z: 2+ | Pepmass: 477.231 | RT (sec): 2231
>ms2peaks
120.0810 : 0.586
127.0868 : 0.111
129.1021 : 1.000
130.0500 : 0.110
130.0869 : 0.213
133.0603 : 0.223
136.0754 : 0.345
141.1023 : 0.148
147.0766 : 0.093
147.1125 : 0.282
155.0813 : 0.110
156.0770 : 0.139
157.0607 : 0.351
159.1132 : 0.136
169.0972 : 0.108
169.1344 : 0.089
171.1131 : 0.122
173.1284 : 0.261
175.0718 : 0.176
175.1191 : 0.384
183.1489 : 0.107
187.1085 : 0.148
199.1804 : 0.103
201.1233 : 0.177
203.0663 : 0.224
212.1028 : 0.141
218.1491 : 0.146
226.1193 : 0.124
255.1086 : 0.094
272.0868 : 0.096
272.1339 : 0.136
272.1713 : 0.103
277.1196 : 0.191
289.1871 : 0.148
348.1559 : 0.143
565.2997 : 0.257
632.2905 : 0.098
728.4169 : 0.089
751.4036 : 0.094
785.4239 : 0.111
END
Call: SDSVFEAAK
Confidence: 0.99
Modifications: none | Chemical formula: C41H64N10O16 | Calculated mass: 952.4502 Da | Bond coverage: 5 of 8 | Precursor neutral mass: 952.447 Da | Stretches of unproven order: S1-D2, S3-V4, F5-E6
Fragment matches:
  129.10 y1-H2O+
  120.08 imm F
  147.11 y1+
  565.30 y5+
  203.07 b2+
  130.09 y1-NH3+
  201.12 y2-NH3+
  175.07 a2+
  289.19 y3+
  218.15 y2+
  348.16 internal FEA
  272.09 b3-H2O+
  751.40 y7+

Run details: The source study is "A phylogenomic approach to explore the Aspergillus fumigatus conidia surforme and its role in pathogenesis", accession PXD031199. The sample: material: conidial surface peptides (trypsin shaving); medium: potato dextrose agar. Protease: trypsin. Instrument of acquisition: Q Exactive HF.